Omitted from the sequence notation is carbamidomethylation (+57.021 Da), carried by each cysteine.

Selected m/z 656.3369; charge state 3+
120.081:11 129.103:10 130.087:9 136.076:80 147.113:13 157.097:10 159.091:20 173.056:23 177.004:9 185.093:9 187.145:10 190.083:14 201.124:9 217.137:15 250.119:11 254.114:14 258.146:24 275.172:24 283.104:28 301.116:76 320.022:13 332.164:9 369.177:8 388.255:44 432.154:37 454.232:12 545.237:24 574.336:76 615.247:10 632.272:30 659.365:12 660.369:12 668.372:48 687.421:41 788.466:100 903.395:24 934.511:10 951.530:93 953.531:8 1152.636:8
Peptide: DGQMLSPSSLYTIWLQK - near certain
Modified residues: none
Molecular formula: C89H139N21O27S
Precursor mass error: +1.0 ppm
Share of listed intensity explained: 86%
Bond coverage: 13 of 16
Observed mass: 1965.989 Da
Explained peaks:
- y(1)-H2O, 129.10
- y(1)-NH3, 130.09
- imm(Y), 136.08
- y(1), 147.11
- int. SP-CO, 157.10
- imm(W), 159.09
- b(2), 173.06
- int. SP, 185.09
- int. LS, 201.12
- y(2)-NH3, 258.15
- y(2), 275.17
- b(3)-H2O, 283.10
- b(3), 301.12
- int. MLS, 332.16
- y(3), 388.26
- b(4), 432.15
- b(5), 545.24
- y(4), 574.34
- b(6)-NH3, 615.25
- b(6), 632.27
- y(11)-H2O²⁺, 659.37
- y(11)²⁺, 668.37
- y(5), 687.42
- y(6), 788.47
- b(9), 903.40
- y(7)-NH3, 934.51
- y(7), 951.53

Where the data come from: Species sampled: Homo sapiens. The peptides result from digestion with trypsin. The method of fragmentation was HCD.